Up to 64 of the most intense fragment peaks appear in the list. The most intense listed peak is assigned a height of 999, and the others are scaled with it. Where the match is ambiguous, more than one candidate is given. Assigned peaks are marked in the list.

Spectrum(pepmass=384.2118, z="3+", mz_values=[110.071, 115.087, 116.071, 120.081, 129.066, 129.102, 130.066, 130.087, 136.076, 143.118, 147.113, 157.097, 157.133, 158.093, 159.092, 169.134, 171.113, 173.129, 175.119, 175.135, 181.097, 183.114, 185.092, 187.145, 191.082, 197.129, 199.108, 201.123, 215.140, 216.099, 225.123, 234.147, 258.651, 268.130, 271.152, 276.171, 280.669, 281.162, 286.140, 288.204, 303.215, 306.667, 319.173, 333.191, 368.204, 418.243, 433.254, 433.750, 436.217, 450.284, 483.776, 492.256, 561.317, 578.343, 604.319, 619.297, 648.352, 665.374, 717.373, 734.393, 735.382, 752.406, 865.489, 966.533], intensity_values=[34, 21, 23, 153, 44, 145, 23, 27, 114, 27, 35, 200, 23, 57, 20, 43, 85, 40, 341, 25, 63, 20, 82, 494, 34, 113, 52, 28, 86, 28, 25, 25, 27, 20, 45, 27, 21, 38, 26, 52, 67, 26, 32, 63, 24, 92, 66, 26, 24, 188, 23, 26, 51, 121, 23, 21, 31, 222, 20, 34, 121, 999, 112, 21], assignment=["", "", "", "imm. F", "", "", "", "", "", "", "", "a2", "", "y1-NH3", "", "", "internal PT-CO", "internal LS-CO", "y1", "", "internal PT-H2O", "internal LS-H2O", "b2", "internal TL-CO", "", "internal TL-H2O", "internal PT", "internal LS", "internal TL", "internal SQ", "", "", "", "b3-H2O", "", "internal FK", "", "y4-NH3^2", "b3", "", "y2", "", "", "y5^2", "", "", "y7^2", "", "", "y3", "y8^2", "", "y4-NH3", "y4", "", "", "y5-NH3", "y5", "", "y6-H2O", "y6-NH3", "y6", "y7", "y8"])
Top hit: SPTLSSQFKR
ID confidence: very strong, 99%
PTMs: none; Calculated mass: 1149.6142 Da; Matched intensity: 78%; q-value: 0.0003; Precursor neutral mass: 1149.614 Da; Order not fixed by the main ion series: S1-P2

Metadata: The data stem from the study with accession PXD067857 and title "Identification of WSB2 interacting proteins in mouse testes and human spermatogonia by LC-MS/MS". Species listed for the study: Homo sapiens and Mus musculus. The sample: material: testis lysate; treatment: anti-WSB2 pull-down. Cleavage enzyme: trypsin. Measurements were performed with Orbitrap Fusion Lumos as the instrument. Fragments with a clear isotope pattern were recalculated as singly charged ions.